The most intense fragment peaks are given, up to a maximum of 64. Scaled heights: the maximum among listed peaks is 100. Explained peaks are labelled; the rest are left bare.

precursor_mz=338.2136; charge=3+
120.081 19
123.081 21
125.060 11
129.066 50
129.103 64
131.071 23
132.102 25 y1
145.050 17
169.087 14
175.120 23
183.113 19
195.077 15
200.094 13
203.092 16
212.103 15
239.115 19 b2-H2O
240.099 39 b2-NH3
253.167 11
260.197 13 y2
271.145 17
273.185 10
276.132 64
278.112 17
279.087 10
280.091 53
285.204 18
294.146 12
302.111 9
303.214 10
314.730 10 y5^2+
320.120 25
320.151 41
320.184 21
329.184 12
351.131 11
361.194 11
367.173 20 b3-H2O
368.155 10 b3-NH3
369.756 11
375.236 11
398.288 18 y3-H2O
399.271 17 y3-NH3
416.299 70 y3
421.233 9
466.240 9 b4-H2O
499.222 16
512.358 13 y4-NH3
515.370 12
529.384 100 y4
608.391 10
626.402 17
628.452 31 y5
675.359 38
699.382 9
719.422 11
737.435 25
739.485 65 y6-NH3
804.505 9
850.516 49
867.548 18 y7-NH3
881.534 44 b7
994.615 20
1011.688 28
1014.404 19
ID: QQQVIRKI (prob. 99%)
Theoretical neutral mass: 1011.6189 Da
Precursor mass error: +0.1 ppm
Share of listed intensity explained: 35%
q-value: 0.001
Source protein: Heat shock factor protein 2 (HSF2, Q03933)
Position in protein: 171-178

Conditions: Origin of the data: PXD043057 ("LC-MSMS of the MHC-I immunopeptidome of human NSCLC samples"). The biological material was derived from Homo sapiens. Recorded for this sample: material: lung tumor tissue; clinical group: non-small cell lung carcinoma; extract: MHC class I immunoprecipitation (W6/32), eluted peptides. Was there a digestion step? No, the peptides were measured without protease treatment. Tandem mass spectra were obtained on orbitrap.